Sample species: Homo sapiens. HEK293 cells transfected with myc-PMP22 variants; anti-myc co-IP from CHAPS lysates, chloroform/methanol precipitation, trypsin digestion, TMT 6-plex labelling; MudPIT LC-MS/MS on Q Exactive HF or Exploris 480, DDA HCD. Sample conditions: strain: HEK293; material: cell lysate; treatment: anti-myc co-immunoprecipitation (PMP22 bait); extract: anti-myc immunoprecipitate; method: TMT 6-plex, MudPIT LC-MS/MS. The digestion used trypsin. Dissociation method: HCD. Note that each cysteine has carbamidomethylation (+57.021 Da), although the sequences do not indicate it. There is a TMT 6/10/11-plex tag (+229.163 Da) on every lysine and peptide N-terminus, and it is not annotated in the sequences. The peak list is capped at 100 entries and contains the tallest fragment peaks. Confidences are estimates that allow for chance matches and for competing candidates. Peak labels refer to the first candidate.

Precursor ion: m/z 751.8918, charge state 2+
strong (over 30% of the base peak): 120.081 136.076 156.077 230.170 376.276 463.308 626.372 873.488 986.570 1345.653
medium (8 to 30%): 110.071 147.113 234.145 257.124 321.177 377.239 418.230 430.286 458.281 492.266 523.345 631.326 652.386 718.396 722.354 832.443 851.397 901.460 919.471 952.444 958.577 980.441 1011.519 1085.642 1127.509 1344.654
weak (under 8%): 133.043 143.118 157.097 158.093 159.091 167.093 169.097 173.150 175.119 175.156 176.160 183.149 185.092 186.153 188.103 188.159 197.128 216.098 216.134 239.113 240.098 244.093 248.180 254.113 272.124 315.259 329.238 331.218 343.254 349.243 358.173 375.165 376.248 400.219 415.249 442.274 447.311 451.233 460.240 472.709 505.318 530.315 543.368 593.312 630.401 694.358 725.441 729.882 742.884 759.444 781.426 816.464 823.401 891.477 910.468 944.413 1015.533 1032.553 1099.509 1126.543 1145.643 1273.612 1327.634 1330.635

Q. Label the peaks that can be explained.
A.
120.081 → immonium F
230.170 → tag ion
349.243 → a(1)+
376.276 → y(1)+
377.239 → b(1)+
492.266 → b(2)+
523.345 → y(2)+
593.312 → b(3)+
652.386 → y(3)+
694.358 → a(4)+
722.354 → b(4)+
742.884 → p-H2O++
781.426 → y(4)+
823.401 → a(5)+
851.397 → b(5)+
910.468 → y(5)+
952.444 → a(6)+
980.441 → b(6)+
1011.519 → y(6)+
1099.509 → a(7)+
1126.543 → y(7)+
1127.509 → b(7)+

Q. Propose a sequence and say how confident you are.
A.
1. FDTEEEFK (confidence 0.99)

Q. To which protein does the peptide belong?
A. Arginine--tRNA ligase, cytoplasmic (RARS1, P54136), residues 280 to 287.

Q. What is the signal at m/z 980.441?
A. Identity of m/z 980.441: b(6)+ - the first 6 residues (FDTEEE), charge 1+.